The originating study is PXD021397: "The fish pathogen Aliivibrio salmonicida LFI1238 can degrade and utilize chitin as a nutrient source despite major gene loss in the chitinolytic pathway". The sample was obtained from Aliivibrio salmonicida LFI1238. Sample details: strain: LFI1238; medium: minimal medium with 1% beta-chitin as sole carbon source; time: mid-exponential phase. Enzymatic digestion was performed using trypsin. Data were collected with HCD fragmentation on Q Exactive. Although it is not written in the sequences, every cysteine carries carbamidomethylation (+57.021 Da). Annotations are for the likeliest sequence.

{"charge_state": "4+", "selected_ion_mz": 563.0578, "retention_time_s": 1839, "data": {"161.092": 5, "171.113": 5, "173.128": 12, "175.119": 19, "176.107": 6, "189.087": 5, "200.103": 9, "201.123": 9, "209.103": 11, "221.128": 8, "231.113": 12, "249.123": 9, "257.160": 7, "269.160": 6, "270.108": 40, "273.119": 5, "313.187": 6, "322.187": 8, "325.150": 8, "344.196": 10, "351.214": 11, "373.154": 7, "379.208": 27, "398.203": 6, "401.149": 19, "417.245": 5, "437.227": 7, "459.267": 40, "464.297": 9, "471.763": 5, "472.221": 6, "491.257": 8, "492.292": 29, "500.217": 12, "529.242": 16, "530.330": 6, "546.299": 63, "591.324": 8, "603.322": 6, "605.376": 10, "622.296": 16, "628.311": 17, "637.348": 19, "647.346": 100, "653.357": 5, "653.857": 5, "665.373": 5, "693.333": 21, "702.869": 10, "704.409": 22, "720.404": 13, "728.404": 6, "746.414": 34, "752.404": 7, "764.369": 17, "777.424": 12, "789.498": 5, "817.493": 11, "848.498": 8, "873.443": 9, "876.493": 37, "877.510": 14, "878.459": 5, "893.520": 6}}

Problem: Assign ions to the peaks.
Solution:
mz,ion
161.09,TS-CO internal
171.11,b2
173.13,VT-CO internal
175.12,y1
189.09,TS internal
201.12,VT internal
209.10,AH internal
257.16,y2-NH3
270.11,PGD internal
273.12,SGQ internal
322.19,AHI internal
351.21,a4
379.21,b4
398.20,KPGD internal
401.15,PGDM internal
459.27,y4
464.30,a5
492.29,b5
500.22,PGDMV internal
546.30,y5
605.38,b6
637.35,b13++
647.35,y6
702.87,b14++
720.40,b7
728.40,y7-H2O
746.41,y7
752.40,b15++
777.42,b8
848.50,a9
876.49,b9

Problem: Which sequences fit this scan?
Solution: AVAHILDGVKPGDMVVTSGQVR, 99%
Probably co-isolated: SRYLALLPYTDKHL (3+), giving y2 269.16, b5 591.32, b6 704.41, b7 817.49, y7 873.44